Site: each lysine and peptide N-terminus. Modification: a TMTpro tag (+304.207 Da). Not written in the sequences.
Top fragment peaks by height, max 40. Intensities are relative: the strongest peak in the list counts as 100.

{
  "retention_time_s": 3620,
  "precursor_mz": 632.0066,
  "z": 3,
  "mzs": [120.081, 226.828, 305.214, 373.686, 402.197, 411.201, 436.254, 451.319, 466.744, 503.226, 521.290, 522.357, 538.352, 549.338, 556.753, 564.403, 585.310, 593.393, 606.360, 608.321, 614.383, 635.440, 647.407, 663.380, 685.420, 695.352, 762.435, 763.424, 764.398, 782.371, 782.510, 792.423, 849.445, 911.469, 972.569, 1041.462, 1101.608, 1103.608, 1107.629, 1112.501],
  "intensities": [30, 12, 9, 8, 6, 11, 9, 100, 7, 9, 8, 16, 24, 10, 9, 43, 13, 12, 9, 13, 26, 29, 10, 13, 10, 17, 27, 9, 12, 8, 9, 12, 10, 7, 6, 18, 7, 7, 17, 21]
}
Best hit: SESSSGSDAFALK [confident]
Elemental formula: C69[13C]14H134N16[15N]4O29
Monoisotopic mass: 1892.9977 Da
Error: +0.2 ppm
Share of listed intensity explained: 47%
Bond coverage: 8 of 12
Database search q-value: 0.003
Organism: Bdellovibrio bacteriovorus
Observed mass: 1892.998 Da
Order not shown by the fragments: S1-E2, S5-D8
Interpreted peaks:
120.081: imm(F)
305.214: intact tag
451.319: y1
521.290: b2
564.403: y2
608.321: b3
635.440: y3
695.352: b4
782.510: y4
1041.462: b8
1112.501: b9

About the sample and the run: Protein digestion was performed with trypsin. Source instrument: Orbitrap Fusion Lumos.